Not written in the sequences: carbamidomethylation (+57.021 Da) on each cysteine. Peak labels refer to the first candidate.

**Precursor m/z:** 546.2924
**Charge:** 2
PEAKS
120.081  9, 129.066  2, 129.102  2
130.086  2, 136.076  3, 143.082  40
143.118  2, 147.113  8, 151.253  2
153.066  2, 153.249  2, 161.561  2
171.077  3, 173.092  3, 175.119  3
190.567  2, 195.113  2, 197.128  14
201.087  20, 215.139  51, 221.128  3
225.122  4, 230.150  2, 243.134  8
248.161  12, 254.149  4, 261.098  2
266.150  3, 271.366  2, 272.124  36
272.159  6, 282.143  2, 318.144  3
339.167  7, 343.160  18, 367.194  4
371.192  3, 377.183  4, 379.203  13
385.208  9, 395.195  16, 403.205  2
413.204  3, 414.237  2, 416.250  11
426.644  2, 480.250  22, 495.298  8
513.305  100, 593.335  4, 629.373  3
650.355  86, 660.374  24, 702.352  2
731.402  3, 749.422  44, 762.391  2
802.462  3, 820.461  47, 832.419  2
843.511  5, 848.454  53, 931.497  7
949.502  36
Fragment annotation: 147.113 = y1 +K; 248.161 = y2 +T; 379.203 = y3 +M; 480.250 = y4 +T; 593.335 = y5 +L; 650.355 = y6 +G; 749.422 = y7 +V; 820.461 = y8 +A; 949.502 = y9 +E; 143.082 = b2 +AA; 272.124 = b3 +E; 343.160 = b4 +A; 129.102 = y1-H2O; 130.086 = y1-NH3; 230.150 = y2-H2O; 931.497 = y9-H2O; 173.092 = internal AE-CO; 197.128 = internal LT-H2O; 201.087 = internal AE; 215.139 = internal LT; 254.149 = internal GLT-H2O; 272.159 = internal GLT; 371.192 = internal AEAV
Proposed peptide: AAEAVGLTMTK [secure]
Calculated monoisotopic mass: 1090.5692 Da | Precursor error: +0.9 ppm

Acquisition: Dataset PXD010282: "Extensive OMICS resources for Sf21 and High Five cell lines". Species listed for the study: Spodoptera frugiperda and Trichoplusia ni. Experimental condition: strain: High Five; material: cells; extract: tryptic peptides, high pH reversed-phase prefractionated; method: MaxQuant Andromeda peak list, HCD FTMS. The enzyme used for digestion was trypsin. Multiply charged fragments may be listed at their singly charged m/z, since the data were charge-deconvoluted.